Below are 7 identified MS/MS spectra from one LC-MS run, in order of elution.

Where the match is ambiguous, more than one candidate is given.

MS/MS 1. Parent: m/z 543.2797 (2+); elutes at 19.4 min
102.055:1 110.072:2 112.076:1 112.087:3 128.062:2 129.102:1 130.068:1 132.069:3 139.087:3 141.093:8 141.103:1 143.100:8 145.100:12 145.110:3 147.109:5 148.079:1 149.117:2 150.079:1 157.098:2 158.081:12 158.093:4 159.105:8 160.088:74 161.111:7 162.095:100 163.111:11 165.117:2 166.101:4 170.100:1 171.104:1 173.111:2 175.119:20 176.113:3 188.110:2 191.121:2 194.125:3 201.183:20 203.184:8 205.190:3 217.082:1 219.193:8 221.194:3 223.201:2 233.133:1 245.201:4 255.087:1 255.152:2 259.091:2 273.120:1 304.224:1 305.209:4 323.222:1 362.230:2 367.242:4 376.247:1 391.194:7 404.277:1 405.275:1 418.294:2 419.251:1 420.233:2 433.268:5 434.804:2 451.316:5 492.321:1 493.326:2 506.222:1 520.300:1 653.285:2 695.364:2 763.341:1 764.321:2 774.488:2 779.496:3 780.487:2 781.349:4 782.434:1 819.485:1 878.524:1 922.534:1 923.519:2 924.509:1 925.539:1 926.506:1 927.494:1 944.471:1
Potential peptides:
  [iTRAQ8plex]-GFADSER | 0.85
  something else | 0.15
Fragment assignments:
mz,ion
175.12,y1
391.19,y3
158.09,y1-NH3
112.09,immonium R-NH3
695.36,b4
362.23,b1
506.22,y4
102.06,immonium E

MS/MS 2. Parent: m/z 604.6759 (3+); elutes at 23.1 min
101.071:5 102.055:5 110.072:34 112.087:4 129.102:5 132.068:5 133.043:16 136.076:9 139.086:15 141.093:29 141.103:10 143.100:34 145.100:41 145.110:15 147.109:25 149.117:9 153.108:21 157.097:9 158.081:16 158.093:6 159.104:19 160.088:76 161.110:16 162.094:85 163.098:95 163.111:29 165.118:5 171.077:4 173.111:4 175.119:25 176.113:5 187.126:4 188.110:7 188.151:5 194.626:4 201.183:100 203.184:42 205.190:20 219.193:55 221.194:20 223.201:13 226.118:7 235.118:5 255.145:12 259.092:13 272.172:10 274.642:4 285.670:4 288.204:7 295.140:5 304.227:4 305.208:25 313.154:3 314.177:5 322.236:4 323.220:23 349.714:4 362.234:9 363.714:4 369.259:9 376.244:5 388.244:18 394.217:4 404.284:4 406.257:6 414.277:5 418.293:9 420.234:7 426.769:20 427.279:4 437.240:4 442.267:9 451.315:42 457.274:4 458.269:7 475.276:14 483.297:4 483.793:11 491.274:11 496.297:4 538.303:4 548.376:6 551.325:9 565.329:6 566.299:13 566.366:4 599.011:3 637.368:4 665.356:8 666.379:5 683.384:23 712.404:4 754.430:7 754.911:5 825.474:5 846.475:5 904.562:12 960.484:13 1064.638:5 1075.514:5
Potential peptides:
  [iTRAQ8plex]-K[iTRAQ8plex]DNYPQSVPR | 0.90
Fragment assignments:
mz,ion
175.12,y1
683.38,y6
426.77,b2++
475.28,b3-NH3++
960.48,y8
255.15,y2-NH3
483.79,b3++
272.17,y2
369.26,b1++
136.08,immonium Y
458.27,y4
565.33,b4++
158.09,y1-NH3
101.07,immonium Q
1075.51,y9
712.40,b7-H2O++
112.09,immonium R-NH3
599.01,precursor-NH3+++

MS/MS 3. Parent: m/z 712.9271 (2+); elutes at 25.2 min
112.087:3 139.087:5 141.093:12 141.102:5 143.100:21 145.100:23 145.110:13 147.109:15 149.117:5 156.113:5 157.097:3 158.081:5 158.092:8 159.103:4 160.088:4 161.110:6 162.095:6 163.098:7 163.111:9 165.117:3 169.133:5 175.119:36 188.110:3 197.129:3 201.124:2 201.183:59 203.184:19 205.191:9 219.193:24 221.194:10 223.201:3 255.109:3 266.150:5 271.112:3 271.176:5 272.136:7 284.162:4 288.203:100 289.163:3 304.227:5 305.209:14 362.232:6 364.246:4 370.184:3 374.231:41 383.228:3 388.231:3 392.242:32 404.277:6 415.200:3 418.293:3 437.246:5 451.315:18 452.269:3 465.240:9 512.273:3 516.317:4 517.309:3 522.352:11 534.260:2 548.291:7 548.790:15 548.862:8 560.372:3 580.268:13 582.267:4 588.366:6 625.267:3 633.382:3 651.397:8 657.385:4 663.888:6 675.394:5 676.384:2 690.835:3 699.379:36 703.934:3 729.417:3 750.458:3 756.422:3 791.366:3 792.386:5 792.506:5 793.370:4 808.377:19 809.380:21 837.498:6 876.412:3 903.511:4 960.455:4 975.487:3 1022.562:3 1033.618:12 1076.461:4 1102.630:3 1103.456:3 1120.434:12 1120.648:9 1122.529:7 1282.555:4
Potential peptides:
  [iTRAQ8plex]-SPVSVEAK[iTRAQ8plex] | 0.90
Fragment assignments:
mz,ion
392.24,b1
451.32,y1
305.21,cleaved tag
1033.62,y7
522.35,y2
651.40,y3
837.50,y5
588.37,b3
675.39,b4
364.25,a1
657.39,b4-H2O
903.51,b6
560.37,a3
703.93,precursor-H2O++
517.31,y7++
633.38,y3-H2O
750.46,y4

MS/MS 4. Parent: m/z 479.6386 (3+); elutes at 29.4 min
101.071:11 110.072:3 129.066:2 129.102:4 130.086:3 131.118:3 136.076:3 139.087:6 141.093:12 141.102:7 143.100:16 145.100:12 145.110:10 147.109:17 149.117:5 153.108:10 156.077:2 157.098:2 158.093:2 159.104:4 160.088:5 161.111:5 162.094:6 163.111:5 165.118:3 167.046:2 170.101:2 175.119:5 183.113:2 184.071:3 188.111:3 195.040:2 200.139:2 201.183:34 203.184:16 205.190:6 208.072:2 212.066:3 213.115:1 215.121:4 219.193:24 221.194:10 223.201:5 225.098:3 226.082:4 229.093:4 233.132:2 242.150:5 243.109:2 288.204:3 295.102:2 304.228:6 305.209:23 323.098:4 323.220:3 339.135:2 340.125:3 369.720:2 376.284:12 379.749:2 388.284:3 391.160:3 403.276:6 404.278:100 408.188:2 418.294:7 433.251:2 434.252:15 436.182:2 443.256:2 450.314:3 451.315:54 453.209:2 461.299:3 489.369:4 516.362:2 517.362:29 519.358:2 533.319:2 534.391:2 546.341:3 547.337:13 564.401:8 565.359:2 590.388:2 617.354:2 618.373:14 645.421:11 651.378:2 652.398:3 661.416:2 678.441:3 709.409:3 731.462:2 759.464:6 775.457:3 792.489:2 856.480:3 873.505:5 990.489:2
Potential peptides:
  [iTRAQ8plex]-VIQNNLK[iTRAQ8plex] | 0.99
Fragment assignments:
mz,ion
404.28,b1
451.32,y1
517.36,b2
305.21,cleaved tag
376.28,a1
645.42,b3
101.07,immonium Q
564.40,y2
759.46,b4
873.51,b5
489.37,a2
775.46,y4-NH3
856.48,b5-NH3
678.44,y3
661.42,y3-NH3
792.49,y4

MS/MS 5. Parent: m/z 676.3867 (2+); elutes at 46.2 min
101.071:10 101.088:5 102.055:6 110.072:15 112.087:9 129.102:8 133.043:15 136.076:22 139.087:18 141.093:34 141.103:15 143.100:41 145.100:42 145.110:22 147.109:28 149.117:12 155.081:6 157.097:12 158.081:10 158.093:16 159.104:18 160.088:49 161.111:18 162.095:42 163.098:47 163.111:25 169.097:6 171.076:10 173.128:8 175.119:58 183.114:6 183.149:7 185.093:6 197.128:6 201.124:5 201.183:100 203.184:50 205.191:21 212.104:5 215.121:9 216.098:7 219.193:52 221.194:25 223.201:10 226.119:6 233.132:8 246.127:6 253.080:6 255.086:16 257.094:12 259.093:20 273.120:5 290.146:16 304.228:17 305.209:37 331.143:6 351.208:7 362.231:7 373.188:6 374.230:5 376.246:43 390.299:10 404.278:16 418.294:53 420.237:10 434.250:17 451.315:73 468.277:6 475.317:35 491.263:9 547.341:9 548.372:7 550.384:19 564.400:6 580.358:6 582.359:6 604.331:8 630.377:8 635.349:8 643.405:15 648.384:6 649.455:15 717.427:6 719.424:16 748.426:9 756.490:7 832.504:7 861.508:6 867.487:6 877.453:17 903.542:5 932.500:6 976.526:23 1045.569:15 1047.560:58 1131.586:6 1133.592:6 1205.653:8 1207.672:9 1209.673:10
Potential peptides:
  [iTRAQ8plex]-AVC[Carbamidomethyl]LLTGASR | 0.90
Fragment assignments:
mz,ion
175.12,y1
376.25,b1
305.21,cleaved tag
475.32,b2
976.53,y9
877.45,y8
158.09,y1-NH3
133.04,immonium C(cam)
748.43,b4
112.09,immonium R-NH3
491.26,y5
604.33,y6
635.35,b3
373.19,y4-NH3
861.51,b5
717.43,y7
246.13,y5++

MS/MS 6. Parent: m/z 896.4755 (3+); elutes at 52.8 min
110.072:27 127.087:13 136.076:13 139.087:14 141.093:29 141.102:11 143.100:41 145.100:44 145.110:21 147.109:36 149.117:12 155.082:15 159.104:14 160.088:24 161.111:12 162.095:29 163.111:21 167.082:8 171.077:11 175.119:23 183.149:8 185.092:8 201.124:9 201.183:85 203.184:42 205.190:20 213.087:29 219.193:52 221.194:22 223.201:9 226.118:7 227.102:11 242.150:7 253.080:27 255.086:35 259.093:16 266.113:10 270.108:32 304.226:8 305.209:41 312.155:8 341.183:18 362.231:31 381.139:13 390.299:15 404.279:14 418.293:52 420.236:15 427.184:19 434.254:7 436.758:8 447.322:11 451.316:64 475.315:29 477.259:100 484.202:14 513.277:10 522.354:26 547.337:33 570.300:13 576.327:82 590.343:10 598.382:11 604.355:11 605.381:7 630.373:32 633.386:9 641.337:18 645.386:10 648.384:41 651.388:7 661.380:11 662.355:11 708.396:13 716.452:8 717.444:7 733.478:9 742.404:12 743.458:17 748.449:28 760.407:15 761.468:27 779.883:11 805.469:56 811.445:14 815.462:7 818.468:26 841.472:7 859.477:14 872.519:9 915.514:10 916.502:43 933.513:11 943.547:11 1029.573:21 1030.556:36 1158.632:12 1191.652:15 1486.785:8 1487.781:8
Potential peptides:
  [iTRAQ8plex]-GDVPSVGLEGPDVDLQGPEAK[iTRAQ8plex] | 0.99
Fragment assignments:
mz,ion
477.26,b2
576.33,b3
451.32,y1
805.47,y5
916.50,b7
305.21,cleaved tag
270.11,GPD internal
362.23,b1
748.45,y4
522.35,y2
1029.57,b8
341.18,PSVG internal
760.41,b5
859.48,b6
742.40,b5-H2O
1158.63,b9
933.51,y6
915.51,y6-H2O
633.39,y3-H2O
312.16,DVP internal
651.39,y3
841.47,b6-H2O

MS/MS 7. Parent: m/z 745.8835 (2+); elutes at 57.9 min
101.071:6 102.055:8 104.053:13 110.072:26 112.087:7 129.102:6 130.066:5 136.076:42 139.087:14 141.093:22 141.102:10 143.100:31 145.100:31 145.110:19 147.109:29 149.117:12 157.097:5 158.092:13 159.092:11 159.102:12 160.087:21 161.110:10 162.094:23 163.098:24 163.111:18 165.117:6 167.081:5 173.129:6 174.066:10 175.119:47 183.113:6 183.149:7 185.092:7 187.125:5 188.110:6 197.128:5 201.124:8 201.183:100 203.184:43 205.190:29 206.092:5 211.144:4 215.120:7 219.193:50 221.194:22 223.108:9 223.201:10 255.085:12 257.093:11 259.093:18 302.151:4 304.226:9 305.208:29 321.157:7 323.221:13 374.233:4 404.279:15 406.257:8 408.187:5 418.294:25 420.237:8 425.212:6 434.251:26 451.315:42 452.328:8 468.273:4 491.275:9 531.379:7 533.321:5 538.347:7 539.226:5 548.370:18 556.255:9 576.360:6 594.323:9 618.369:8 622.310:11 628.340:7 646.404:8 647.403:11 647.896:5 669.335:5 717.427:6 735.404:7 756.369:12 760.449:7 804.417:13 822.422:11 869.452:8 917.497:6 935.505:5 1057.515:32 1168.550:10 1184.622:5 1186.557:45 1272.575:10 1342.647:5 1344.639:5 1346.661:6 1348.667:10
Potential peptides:
  [iTRAQ8plex]-EGMLSIMSYR | 0.99
Fragment assignments:
mz,ion
175.12,y1
136.08,immonium Y
1057.52,y9
434.25,b1
158.09,y1-NH3
804.42,b5-H2O
104.05,immonium M
756.37,y6
622.31,b3
822.42,b5
491.28,b2
594.32,a3
556.26,y4
102.06,immonium E
869.45,y7
406.26,a1
321.16,y2-NH3
735.40,b4
112.09,immonium R-NH3
917.50,b6-H2O
425.21,y3
408.19,y3-NH3
935.51,b6
669.34,y5
539.23,y4-NH3
302.15,GML internal

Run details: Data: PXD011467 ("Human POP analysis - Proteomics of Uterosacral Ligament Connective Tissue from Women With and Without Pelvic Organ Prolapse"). Organism(s): Homo sapiens. Sample details: material: uterosacral ligament connective tissue. Proteins were subjected to digestion with trypsin. The instrument in this experiment was Q Exactive.